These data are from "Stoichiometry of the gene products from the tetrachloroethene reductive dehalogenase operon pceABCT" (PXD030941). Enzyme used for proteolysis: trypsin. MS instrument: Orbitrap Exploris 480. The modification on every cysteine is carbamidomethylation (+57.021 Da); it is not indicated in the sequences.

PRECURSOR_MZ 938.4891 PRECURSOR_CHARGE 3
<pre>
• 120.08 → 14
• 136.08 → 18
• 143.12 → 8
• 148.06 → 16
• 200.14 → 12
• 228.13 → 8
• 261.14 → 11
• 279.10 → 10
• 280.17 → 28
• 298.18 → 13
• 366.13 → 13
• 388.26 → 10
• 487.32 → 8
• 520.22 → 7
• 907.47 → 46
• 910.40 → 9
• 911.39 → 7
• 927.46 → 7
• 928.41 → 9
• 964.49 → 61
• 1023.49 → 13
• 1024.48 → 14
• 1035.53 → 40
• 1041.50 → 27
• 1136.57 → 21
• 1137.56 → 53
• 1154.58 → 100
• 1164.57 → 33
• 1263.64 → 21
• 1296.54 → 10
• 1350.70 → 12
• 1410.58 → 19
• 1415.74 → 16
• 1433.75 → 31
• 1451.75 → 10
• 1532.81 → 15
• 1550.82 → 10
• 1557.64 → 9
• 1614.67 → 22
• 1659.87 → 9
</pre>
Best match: QVFTEEGHLIPVTVVEAGPCYVIQK
Est. probability: 0.99
Formula: C128H201N31O38S
Theoretical neutral mass: 2812.4470 Da
Mass error: -0.5 ppm
Matched intensity: 82%
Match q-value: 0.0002
Specificity: one end was not made by the enzyme
Identified fragments:
120.08  imm. F
136.08  imm. Y
200.14  a2
228.13  b2
280.17  int PVT-H2O
298.18  int PVT
388.26  y3
487.32  y4
520.22  int PCYV
907.47  y7
910.40  b8-H2O
911.39  b8-NH3
928.41  b8
964.49  y8
1023.49  b9-H2O
1024.48  b9-NH3
1035.53  y9
1041.50  b9
1136.57  b10-H2O
1137.56  b10-NH3
1154.58  b10
1164.57  y10
1263.64  y11
1350.70  b12
1433.75  b13-H2O
1451.75  b13
1532.81  b14-H2O
1550.82  b14
1659.87  y15